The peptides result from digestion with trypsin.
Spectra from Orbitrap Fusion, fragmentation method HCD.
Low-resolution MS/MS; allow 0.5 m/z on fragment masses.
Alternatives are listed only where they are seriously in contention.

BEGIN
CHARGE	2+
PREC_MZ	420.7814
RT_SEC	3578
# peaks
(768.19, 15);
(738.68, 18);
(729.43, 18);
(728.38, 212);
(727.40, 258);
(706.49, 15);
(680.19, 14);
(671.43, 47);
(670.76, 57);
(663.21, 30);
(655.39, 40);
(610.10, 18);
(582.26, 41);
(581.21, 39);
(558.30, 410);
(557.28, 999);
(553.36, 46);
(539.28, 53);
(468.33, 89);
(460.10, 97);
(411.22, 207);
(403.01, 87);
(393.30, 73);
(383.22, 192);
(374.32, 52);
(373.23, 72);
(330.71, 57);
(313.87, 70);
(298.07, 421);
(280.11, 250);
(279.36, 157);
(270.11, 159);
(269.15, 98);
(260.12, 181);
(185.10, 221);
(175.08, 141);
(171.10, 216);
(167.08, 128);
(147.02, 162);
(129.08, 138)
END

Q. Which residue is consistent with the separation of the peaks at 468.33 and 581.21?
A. With a residue mass of 113.08, leucine or isoleucine (L/I) matches the gap of 112.88.

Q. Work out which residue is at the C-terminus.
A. The residue is lysine (K).

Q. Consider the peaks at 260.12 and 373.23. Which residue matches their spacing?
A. The gap equals 113.11 and corresponds to leucine or isoleucine (L/I), which has a residue mass of 113.08.

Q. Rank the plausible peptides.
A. IGIPSLLK [confident]

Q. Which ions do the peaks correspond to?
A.
147.02,y1
260.12,y2
373.23,y3
557.28,y5
279.36,y5(2+)
727.40,y7
171.10,b2
468.33,b5
581.21,b6
129.08,y1-H2O
539.28,y5-H2O
270.11,y5-H2O(2+)
553.36,a6
558.30,y5 M+1

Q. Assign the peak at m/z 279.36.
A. Peak at m/z 279.36, assigned y5(2+): the last 5 residues (PSLLK), charge 2+.

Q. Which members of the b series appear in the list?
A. b2, b5 and b6.

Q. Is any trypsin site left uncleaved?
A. No missed cleavages.

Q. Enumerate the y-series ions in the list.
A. y1, y2, y3, y5 and y7.